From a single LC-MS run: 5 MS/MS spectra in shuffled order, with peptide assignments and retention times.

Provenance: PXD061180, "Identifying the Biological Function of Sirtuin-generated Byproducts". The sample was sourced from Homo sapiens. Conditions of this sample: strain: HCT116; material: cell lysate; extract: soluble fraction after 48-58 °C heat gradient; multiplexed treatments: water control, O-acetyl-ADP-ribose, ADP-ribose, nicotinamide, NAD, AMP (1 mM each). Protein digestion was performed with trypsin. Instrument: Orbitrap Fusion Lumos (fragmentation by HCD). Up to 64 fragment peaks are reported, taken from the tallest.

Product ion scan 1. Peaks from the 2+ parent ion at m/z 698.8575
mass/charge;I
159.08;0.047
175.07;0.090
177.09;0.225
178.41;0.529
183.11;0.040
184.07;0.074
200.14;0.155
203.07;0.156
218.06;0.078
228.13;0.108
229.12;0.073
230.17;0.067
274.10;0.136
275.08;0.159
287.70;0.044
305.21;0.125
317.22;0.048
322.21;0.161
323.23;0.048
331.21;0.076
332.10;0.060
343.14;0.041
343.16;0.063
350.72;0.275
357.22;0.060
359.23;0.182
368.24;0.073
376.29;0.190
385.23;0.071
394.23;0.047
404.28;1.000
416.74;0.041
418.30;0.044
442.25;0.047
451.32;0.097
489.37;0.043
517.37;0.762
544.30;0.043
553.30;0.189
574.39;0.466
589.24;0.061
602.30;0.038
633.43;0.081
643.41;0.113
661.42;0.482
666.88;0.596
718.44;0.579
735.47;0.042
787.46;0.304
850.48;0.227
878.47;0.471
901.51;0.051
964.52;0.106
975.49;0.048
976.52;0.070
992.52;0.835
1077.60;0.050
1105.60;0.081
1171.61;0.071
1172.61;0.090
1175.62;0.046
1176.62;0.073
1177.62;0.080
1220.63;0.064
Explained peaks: 159.08 is y_2-H2O | 175.07 is internal-DS-CO | 177.09 is y_2 | 200.14 is internal-NL-CO | 203.07 is internal-DS | 218.06 is internal-GC(cam) | 228.13 is internal-NL | 229.12 is internal-LD | 274.10 is y_3-H2O | 275.08 is internal-C(cam)N | 305.21 is tag ion | 332.10 is internal-GC(cam)N | 343.16 is internal-NLD | 376.29 is a_1 | 404.28 is b_1 | 489.37 is a_2 | 517.37 is b_2 | 574.39 is b_3 | 633.43 is a_4 | 643.41 is b_4-H2O | 661.42 is b_4 | 718.44 is b_5 | 850.48 is a_6 | 878.47 is b_6 | 964.52 is a_7 | 975.49 is b_7-NH3 | 992.52 is b_7 | 1077.60 is a_8 | 1105.60 is b_8 | 1220.63 is b_9
Hits:
#1 (tmtpro)-VIGSGC(cam)NLDSA, 99%
Recorded at 29.5 min

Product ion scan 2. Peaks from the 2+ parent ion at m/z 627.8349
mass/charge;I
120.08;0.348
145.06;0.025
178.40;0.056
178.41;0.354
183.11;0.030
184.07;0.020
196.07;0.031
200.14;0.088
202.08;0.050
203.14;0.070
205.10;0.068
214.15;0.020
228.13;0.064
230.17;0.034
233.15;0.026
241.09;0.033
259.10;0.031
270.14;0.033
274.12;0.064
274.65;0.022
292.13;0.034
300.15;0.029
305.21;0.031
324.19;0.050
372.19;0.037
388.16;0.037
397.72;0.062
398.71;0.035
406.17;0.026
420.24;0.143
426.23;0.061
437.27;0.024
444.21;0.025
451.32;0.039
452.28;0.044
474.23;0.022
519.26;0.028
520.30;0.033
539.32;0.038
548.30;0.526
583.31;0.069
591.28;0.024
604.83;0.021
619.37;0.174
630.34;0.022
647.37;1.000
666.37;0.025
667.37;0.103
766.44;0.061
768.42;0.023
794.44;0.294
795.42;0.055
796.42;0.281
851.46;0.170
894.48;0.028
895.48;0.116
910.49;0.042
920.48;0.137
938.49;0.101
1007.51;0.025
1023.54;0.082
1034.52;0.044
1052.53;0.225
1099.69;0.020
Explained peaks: 120.08 is F immonium | 145.06 is internal-GS | 184.07 is internal-SN-H2O | 200.14 is internal-QV-CO | 202.08 is internal-SN | 203.14 is y_2 | 205.10 is internal-FG | 228.13 is internal-QV | 241.09 is internal-GSN-H2O | 259.10 is internal-GSN | 274.12 is internal-FGS-H2O | 292.13 is internal-FGS | 300.15 is y_3-NH3 | 305.21 is tag ion | 372.19 is internal-GSNL | 406.17 is internal-FGSN | 420.24 is b_1 | 444.21 is y_5-NH3 | 520.30 is a_2 | 548.30 is b_2 | 591.28 is y_6-NH3 | 619.37 is a_3 | 630.34 is b_3-NH3 | 647.37 is b_3 | 766.44 is a_4 | 794.44 is b_4 | 851.46 is b_5 | 910.49 is a_6 | 920.48 is b_6-H2O | 938.49 is b_6 | 1034.52 is b_7-H2O | 1052.53 is b_7
Hits:
#1 (tmtpro)-DQVFGSNLA, 99%
Recorded at 39.5 min

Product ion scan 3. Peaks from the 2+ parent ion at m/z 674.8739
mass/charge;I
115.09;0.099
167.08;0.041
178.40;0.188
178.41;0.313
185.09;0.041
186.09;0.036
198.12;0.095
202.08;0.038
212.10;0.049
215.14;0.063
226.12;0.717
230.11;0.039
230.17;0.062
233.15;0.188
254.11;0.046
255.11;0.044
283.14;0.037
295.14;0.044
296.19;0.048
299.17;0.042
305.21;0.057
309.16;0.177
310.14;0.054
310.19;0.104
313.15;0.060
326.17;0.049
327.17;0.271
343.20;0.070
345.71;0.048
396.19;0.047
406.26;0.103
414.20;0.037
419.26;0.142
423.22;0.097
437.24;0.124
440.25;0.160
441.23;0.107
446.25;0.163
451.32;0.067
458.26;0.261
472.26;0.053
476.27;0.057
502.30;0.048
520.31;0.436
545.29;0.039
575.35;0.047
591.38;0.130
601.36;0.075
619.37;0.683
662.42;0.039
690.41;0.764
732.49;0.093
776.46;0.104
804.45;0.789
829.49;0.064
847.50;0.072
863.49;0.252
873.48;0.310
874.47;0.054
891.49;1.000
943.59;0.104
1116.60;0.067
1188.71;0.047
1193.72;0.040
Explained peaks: 167.08 is internal-SP-H2O | 185.09 is internal-SP | 186.09 is internal-AN | 198.12 is internal-PQ-CO | 202.08 is internal-NS | 212.10 is internal-QT-H2O | 215.14 is y_2-H2O | 226.12 is internal-PQ | 230.11 is internal-QT | 233.15 is y_2 | 295.14 is internal-SPQ-H2O | 305.21 is tag ion | 309.16 is internal-PQT-H2O | 313.15 is internal-SPQ | 327.17 is internal-PQT | 343.20 is y_3-H2O | 414.20 is internal-SPQT | 419.26 is b_1 | 440.25 is y_4-H2O | 441.23 is y_4-NH3 | 458.26 is y_4 | 502.30 is b_2-H2O | 520.31 is b_2 | 545.29 is y_5 | 591.38 is a_3 | 601.36 is b_3-H2O | 619.37 is b_3 | 662.42 is a_4 | 690.41 is b_4 | 776.46 is a_5 | 804.45 is b_5 | 863.49 is a_6 | 873.48 is b_6-H2O | 874.47 is b_6-NH3 | 891.49 is b_6 | 1116.60 is b_8
Hits:
#1 (tmtpro)-NTVANSPQTL, 99%
Recorded at 19.1 min

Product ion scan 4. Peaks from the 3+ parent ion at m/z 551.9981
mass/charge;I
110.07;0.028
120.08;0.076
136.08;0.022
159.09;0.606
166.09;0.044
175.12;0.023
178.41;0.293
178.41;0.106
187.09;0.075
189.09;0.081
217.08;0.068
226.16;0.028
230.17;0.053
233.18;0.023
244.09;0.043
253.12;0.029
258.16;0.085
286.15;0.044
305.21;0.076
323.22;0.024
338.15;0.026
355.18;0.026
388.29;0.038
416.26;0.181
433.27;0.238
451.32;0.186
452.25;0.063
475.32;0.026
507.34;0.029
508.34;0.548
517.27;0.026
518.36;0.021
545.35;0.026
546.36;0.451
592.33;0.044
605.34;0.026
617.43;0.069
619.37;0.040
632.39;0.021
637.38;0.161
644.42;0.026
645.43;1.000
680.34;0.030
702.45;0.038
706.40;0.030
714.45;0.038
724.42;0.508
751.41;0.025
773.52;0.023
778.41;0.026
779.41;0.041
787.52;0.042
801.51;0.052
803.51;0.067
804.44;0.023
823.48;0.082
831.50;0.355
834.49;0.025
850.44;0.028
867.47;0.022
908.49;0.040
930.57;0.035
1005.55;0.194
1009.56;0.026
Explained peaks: 159.09 is W immonium | 189.09 is internal-SE-CO | 217.08 is internal-SE | 226.16 is y_1 2+ | 258.16 is internal-VW-CO | 286.15 is internal-VW | 305.21 is tag ion | 433.27 is b_1 | 451.32 is y_1 | 508.34 is y_2 | 518.36 is a_2 | 546.36 is b_2 | 617.43 is a_3 | 619.37 is y_3-H2O | 637.38 is y_3 | 645.43 is b_3 | 706.40 is y_4-H2O | 724.42 is y_4 | 803.51 is a_4 | 823.48 is y_5 | 831.50 is b_4 | 930.57 is b_5 | 1009.56 is y_6
Hits:
#1 (tmtpro)-QLVWVSEGK(tmtpro), 99%
Recorded at 46.5 min

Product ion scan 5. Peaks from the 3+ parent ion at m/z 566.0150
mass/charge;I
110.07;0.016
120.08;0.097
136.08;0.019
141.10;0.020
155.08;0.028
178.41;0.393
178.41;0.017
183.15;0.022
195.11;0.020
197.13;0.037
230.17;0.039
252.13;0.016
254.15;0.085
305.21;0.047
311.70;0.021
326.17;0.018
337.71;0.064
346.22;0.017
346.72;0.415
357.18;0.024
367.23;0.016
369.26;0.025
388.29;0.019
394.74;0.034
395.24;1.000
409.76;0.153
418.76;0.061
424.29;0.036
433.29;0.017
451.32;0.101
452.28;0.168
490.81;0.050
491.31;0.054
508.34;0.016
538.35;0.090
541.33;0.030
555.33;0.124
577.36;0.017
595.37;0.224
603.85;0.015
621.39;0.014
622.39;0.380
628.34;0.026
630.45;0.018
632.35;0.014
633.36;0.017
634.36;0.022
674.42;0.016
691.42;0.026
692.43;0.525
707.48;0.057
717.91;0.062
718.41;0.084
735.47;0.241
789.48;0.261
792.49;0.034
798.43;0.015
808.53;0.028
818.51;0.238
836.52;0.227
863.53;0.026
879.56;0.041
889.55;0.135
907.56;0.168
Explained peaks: 120.08 is F immonium | 155.08 is internal-PG | 195.11 is internal-PP | 252.13 is internal-PPG | 305.21 is tag ion | 337.71 is y_4-H2O 2+ | 346.72 is y_4 2+ | 395.24 is y_5 2+ | 424.29 is a_1 | 451.32 is y_1 | 452.28 is b_1 | 538.35 is y_2 | 577.36 is y_3-H2O | 595.37 is y_3 | 622.39 is b_3 | 674.42 is y_4-H2O | 692.43 is y_4 | 707.48 is a_4 | 735.47 is b_4 | 789.48 is y_5 | 808.53 is a_5 | 818.51 is b_5-H2O | 836.52 is b_5 | 879.56 is a_6 | 889.55 is b_6-H2O | 907.56 is b_6
Hits:
#1 (tmtpro)-FLGLTAPPGSK(tmtpro), 99%
Recorded at 64.9 min